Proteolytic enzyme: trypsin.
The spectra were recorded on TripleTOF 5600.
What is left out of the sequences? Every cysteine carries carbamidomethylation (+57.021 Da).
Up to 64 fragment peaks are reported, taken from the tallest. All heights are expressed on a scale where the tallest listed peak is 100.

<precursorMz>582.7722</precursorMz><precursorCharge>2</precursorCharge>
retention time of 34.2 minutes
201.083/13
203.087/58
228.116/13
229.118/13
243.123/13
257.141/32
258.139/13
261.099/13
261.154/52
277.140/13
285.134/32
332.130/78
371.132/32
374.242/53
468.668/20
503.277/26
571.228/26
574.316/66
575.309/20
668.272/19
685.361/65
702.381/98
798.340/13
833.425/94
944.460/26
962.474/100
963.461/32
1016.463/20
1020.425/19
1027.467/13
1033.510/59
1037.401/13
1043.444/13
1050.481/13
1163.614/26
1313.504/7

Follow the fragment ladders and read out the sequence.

The precursor is at m/z 582.7722, its charge is 2+, and its neutral mass is 1163.530 Da.

For the y series, read from the C-terminus and start from water plus a proton (19.018):
y2 261.154: +242.136 = tentatively E + L/I, or K + N, order unknown
y3 374.242: +113.088 = L/I
y4 503.277: +129.035 = E
y5 574.316: +71.039 = A
y6 702.381: +128.065 = Q
y7 833.425: +131.044 = M
y8 962.474: +129.049 = E
y9 1033.510: +71.036 = A
Remaining mass between the last y ion and MH+: 131.03 = M

b series, N-terminal end first, starting from the mass of a proton (1.007):
b2 203.087: +202.080 = tentatively A + M, or T + T, order unknown
b3 332.130: +129.043 = E

From these steps alone: MAEMQAEL<gap 242.136>. L is written for L/I.

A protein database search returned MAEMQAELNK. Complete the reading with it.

NK accounts for the 242.136 gap (calc. 242.138).
Peptide mass: 1163.531 Da (calculated).

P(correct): 0.99
Peak labels: 203.087 -> b2, 261.154 -> y2, 332.130 -> b3, 374.242 -> y3, 503.277 -> y4, 574.316 -> y5, 685.361 -> y6-NH3, 702.381 -> y6, 833.425 -> y7, 944.460 -> y8-H2O, 962.474 -> y8, 1016.463 -> y9-NH3, 1033.510 -> y9